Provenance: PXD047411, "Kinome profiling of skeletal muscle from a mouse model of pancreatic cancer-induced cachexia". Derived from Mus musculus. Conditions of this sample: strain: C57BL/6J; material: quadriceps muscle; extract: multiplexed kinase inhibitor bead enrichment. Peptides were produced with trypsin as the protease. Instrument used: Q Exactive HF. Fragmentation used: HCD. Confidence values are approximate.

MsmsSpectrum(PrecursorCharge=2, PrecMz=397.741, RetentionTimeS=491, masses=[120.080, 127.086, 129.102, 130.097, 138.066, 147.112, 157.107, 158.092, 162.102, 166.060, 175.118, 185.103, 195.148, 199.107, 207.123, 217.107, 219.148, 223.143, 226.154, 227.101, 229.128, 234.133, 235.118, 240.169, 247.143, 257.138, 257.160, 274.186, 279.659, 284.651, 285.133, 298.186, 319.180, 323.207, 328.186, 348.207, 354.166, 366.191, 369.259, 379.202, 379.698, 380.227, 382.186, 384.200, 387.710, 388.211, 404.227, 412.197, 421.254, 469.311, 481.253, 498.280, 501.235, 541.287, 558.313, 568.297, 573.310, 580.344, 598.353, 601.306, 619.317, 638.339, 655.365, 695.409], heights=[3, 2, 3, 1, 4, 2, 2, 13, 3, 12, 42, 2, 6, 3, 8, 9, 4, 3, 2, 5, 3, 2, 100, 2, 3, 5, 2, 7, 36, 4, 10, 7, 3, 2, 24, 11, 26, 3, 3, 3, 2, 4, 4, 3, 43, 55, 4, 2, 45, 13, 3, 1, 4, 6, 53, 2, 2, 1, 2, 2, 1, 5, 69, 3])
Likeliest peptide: VPEPPKK
Posterior probability: 0.90
Mods: none; Elemental formula: C37H63N9O10; Calculated monoisotopic mass: 793.4698 Da; Bonds covered: 4 of 6; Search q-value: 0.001; Source protein: Titin (Ttn, A2ASS6); Taxon: Mus musculus
Assignments: {"147.112": "y1", "469.311": "y4", "598.353": "y5", "695.409": "y6", "348.207": "y6²⁺", "129.102": "y1-H2O", "580.344": "y5-H2O"}